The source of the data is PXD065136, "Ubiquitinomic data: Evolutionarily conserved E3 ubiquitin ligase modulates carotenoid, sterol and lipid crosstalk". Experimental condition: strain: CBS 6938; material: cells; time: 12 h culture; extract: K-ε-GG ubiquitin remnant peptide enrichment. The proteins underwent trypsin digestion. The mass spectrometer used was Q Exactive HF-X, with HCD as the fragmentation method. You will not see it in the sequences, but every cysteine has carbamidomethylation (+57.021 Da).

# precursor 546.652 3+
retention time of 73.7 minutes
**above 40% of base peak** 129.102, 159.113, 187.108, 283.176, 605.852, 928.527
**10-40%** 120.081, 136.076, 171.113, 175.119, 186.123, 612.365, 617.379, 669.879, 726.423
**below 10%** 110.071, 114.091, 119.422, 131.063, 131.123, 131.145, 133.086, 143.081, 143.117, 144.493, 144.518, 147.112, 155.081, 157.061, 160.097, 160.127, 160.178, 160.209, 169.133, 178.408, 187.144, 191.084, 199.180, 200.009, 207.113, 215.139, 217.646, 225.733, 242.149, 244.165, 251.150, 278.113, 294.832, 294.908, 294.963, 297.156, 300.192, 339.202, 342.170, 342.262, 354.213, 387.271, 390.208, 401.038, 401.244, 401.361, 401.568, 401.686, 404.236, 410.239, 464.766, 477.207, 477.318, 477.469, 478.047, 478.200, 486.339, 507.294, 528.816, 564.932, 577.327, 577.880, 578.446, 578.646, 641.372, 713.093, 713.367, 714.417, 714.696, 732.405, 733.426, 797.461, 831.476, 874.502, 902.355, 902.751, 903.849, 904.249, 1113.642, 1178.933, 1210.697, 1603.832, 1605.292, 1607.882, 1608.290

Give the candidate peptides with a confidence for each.
SVLGAPGKPVDMVIVR (0.99)

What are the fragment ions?
LG-CO internal at 143.117, PG internal at 155.081, a2 at 159.113, LG internal at 171.113, y1 at 175.119, GK internal at 186.123, b2 at 187.108, LGA internal at 242.149, PGK internal at 283.176, b3 at 300.192, b4-H2O at 339.202, APGK internal at 354.213, y3 at 387.271, b9++ at 404.236, b5-H2O at 410.239, y8++ at 464.766, y4 at 486.339, b6-H2O at 507.294, y9++ at 528.816, y11++ at 605.852, y5 at 617.379, y12++ at 641.372, y13++ at 669.879, y14++ at 726.423, y6 at 732.405, y7 at 831.476, y8 at 928.527, y10 at 1113.642, y11 at 1210.697

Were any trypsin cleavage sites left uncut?
The peptide contains none.

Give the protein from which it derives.
Mitochondrial nad-homo-isocitrate dehydrogenase (A0A0F7SF13), residues 111 to 126.

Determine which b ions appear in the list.
b2, b3 and b9.

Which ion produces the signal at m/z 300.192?
mz=300.192; ion=b3; description=the first 3 residues (SVL), charge 1+